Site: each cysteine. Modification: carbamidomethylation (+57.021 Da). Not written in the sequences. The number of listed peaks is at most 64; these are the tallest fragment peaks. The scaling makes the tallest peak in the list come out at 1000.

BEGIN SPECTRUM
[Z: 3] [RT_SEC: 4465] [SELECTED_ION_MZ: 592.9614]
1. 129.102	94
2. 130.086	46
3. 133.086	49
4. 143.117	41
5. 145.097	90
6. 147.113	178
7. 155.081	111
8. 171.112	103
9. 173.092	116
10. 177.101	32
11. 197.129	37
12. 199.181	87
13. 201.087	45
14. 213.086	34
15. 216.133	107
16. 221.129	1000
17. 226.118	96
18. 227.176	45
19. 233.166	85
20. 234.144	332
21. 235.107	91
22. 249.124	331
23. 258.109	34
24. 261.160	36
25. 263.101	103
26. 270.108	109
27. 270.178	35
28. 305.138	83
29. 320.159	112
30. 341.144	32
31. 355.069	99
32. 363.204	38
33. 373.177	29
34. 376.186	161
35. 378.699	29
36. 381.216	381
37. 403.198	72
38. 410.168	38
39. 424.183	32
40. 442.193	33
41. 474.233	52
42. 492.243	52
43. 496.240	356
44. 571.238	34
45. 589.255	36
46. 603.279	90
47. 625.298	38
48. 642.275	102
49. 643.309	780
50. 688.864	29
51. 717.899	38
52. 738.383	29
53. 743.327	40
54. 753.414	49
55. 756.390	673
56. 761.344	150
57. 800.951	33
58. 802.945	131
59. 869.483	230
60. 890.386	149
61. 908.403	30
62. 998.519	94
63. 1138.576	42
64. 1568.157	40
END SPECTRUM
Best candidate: TFATAEGTEILFDFSK (very high)
Modifications: none; Monoisotopic mass: 1775.8618 Da; Bond coverage: 11 of 15; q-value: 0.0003; Order not fixed by the main ion series: T1-F2, T4-A5, E6-T8
Interpreted peaks: 129.102 = y1-H2O, 130.086 = y1-NH3, 145.097 = int AT-CO, 147.113 = y1, 155.081 = int AT-H2O, 173.092 = int AT, 199.181 = int IL-CO, 201.087 = int AE, 216.133 = y2-H2O, 221.129 = a2, 227.176 = int IL, 233.166 = int LF-CO, 234.144 = y2, 235.107 = int FS, 249.124 = b2, 258.109 = int AEG, 261.160 = int LF, 263.101 = int FD, 320.159 = b3, 363.204 = y3-H2O, 376.186 = int LFD, 378.699 = y6++, 381.216 = y3, 403.198 = b4-H2O, 410.168 = int FDF, 474.233 = b5-H2O, 492.243 = b5, 496.240 = y4, 603.279 = b6-H2O, 625.298 = y5-H2O, 643.309 = y5, 738.383 = y6-H2O, 756.390 = y6, 761.344 = b8-H2O, 869.483 = y7, 890.386 = b9-H2O, 908.403 = b9, 998.519 = y8, 1138.576 = y10-H2O

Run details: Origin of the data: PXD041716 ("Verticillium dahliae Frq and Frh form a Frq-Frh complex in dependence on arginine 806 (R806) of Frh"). The origin of the sample is Verticillium dahliae JR2. Conditions of this sample: strain: JR2; material: mycelium; medium: simulated xylem medium (liquid); time: 2 days. Digestion protease: trypsin. Peptides were fragmented with HCD and the spectra were recorded on Q Exactive HF.